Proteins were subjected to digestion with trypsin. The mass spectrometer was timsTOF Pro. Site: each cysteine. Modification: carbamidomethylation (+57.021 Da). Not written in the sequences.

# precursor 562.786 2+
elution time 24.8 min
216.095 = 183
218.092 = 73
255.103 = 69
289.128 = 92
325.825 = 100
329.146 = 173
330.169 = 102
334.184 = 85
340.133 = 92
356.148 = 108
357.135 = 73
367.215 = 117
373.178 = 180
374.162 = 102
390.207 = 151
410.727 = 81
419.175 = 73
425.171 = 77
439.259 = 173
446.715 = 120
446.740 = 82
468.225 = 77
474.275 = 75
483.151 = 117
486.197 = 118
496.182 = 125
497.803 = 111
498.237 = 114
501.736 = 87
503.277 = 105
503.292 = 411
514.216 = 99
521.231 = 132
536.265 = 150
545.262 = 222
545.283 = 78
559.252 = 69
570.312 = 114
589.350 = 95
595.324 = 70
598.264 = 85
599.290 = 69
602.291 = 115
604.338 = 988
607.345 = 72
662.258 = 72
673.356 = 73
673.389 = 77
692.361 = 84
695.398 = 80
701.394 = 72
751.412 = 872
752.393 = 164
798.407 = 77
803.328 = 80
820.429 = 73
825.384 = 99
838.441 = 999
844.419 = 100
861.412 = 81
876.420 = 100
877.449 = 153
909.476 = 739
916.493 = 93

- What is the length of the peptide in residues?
  10 residues long.

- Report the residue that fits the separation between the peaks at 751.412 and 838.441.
  Subtraction gives 87.029, which matches the residue mass of serine (S) (87.032).

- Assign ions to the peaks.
  390.207 y_3; 503.292 y_4; 604.338 y_5; 751.412 y_6; 838.441 y_7; 909.476 y_8; 216.095 b_2; 374.162 b_4; 521.231 b_5; 373.178 y_3-NH3; 820.429 y_7-H2O; 410.727 y_7-H2O^2; 357.135 b_4-NH3

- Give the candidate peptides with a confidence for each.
  #1 TNASFTLTNR, 0.99

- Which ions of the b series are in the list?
  b2, b4 and b5.

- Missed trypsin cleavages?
  Missed cleavages: none.

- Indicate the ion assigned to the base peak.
  The peak at m/z 838.441 is the ion y_7, which here means the last 7 residues (SFTLTNR), charge 1+.

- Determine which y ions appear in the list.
  y3, y4, y5, y6, y7 and y8.